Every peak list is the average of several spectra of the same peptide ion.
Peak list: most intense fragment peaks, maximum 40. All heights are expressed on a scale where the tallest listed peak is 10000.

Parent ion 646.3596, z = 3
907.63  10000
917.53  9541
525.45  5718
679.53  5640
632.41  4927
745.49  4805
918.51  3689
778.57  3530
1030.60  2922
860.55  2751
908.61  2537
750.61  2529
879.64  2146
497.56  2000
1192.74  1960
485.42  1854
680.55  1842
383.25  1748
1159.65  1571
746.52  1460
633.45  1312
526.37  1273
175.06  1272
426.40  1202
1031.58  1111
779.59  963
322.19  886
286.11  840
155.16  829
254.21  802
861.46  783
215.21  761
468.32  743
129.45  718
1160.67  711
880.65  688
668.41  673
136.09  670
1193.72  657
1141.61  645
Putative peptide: RIGVVPGVEIGDIFYFR 99%
Formula: C92H141N23O23
Calculated mass: 1936.0571 Da
Share of listed intensity explained: 90%
Matched peaks:
- 136.09: imm Y
- 175.06: y1+
- 322.19: y2+
- 426.40: b4+
- 468.32: y3-NH3+
- 485.42: y3+
- 525.45: b5+
- 526.37: b5+ 13C
- 632.41: y4+
- 633.45: y4+ 13C
- 679.53: b7+
- 680.55: b7+ 13C
- 745.49: y5+
- 746.52: y5+ 13C
- 750.61: a8+
- 778.57: b8+
- 779.59: b8+ 13C
- 860.55: y6+
- 861.46: y6+ 13C
- 879.64: a9+
- 907.63: b9+
- 908.61: b9+ 13C
- 917.53: y7+
- 918.51: y7+ 13C
- 1030.60: y8+
- 1031.58: y8+ 13C
- 1141.61: y9-H2O+
- 1159.65: y9+
- 1160.67: y9+ 13C
- 1192.74: b12+
- 1193.72: b12+ 13C

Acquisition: Sample organism: Zea mays. MS/MS fragmentation: HCD. Fragment m/z values are accurate only to about 0.5.